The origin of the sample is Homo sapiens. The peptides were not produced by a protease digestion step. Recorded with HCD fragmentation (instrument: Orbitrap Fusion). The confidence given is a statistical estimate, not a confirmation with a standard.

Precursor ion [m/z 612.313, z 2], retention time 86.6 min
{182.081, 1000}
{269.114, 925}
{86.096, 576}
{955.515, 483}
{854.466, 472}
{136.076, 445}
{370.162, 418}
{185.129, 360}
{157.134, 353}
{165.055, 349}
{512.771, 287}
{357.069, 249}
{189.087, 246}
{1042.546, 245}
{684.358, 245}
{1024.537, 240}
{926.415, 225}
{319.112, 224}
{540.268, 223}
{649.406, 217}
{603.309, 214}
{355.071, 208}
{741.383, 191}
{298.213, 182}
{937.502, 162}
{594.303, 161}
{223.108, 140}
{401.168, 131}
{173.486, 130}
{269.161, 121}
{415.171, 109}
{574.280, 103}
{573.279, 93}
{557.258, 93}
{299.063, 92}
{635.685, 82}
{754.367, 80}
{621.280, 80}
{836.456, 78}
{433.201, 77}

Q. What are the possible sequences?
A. ALIGDDVGLTSY [almost certain]

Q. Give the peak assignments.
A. {"182.081": "y1", "269.114": "y2", "86.096": "immonium L/I", "955.515": "b10", "854.466": "b9", "136.076": "immonium Y", "370.162": "y3", "185.129": "b2", "157.134": "a2", "189.087": "internal TS", "1042.546": "b11", "684.358": "b7", "1024.537": "b11-H2O", "926.415": "y9", "540.268": "y5", "603.309": "parent-H2O++", "741.383": "b8", "298.213": "b3", "937.502": "b10-H2O", "401.168": "internal IGDD", "754.367": "y7", "836.456": "b9-H2O"}

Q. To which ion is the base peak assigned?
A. mz=182.081; ion=y1; description=the last residue (Y), charge 1+

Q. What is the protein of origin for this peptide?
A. Nuclear cap-binding protein subunit 3 (NCBP3, Q53F19), residues 317 to 328.

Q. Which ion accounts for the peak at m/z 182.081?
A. m/z 182.081 is y1: the last residue (Y), charge 1+.